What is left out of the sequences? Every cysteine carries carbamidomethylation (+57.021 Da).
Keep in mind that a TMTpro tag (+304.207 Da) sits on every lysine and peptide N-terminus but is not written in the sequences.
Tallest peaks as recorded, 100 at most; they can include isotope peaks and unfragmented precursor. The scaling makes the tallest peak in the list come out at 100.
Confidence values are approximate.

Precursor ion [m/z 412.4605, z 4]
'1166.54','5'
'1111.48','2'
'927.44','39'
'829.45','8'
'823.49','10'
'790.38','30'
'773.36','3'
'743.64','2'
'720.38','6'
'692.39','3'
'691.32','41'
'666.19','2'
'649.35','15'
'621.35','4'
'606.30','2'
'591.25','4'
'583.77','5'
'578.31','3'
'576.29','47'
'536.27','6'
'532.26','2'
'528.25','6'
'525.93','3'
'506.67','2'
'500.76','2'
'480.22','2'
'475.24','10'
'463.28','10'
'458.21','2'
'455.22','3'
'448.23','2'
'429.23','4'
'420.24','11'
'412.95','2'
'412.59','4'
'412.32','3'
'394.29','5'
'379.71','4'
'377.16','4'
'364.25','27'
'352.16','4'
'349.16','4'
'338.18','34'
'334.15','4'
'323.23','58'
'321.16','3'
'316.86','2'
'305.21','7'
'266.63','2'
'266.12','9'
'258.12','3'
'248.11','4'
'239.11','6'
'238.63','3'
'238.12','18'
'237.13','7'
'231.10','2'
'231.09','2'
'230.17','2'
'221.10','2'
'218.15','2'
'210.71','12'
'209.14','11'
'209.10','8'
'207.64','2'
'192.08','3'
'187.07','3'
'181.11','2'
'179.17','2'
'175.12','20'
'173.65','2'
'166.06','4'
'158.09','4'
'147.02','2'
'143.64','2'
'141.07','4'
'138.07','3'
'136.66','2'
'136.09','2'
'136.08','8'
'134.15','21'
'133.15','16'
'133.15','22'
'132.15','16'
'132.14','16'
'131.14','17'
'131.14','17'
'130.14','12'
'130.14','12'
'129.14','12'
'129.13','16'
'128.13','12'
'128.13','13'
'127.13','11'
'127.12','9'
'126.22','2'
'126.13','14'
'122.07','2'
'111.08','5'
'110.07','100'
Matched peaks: 175.12 [y1 +R], 338.18 [y2 +Y], 475.24 [y3 +H], 238.12 [y3^2], 576.29 [y4 +T], 691.32 [y5 +D], 790.38 [y6 +V], 927.44 [y7 +H], 528.25 [y9^2 +GA], 463.28 [b2 +AS], 649.35 [b4 +EG], 720.38 [b5 +A], 429.23 [b6^2 +H], 536.27 [b8^2 +VD], 158.09 [y1-NH3], 321.16 [y2-NH3], 458.21 [y3-NH3], 773.36 [y6-NH3], 455.22 [y7-H2O^2], 1166.54 [y10-H2O], 583.77 [y10-H2O^2], 621.35 [a4], 692.39 [a5], 181.11 [internal AH-CO], 187.07 [internal EG], 209.10 [internal AH], 209.14 [internal HV-CO], 221.10 [internal TH-H2O], 237.13 [internal HV], 239.11 [internal TH], 266.12 [internal GAH], 352.16 [internal HVD], 110.07 [imm(H)], 136.08 [imm(Y)], 305.21 [whole tag], 126.13 [reporter], 127.12 [reporter], 127.13 [reporter], 128.13 [reporter], 128.13 [reporter], 129.13 [reporter], 129.14 [reporter], 130.14 [reporter], 130.14 [reporter], 131.14 [reporter], 131.14 [reporter], 132.14 [reporter], 132.15 [reporter], 133.15 [reporter], 133.15 [reporter], 134.15 [reporter], 111.08 [imm(H) 13C], 238.63 [y3^2 13C]
Matches:
#1 ASEGAHVDTHYR | 0.99
Mass error: -0.3 ppm; Bonds covered: 10 of 11; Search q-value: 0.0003; Protein match: NADH dehydrogenase [ubiquinone] 1 beta subcomplex subunit 2, mitochondrial (NDUFB2, A0A9F5MUP1); Protein positions: 34-45; Protein's organism: Python bivittatus; Stretches of unproven order: A1-S2

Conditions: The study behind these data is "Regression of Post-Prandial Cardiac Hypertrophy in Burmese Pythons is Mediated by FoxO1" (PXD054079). The analysed material came from Python bivittatus. Experimental condition: material: heart ventricle tissue; mixed: pooled feeding timepoints (TMT multiplex). Protease used: trypsin. MS used: Q Exactive HF-X. Fragment peaks have been charge-reduced to 1+ wherever their charge could be determined.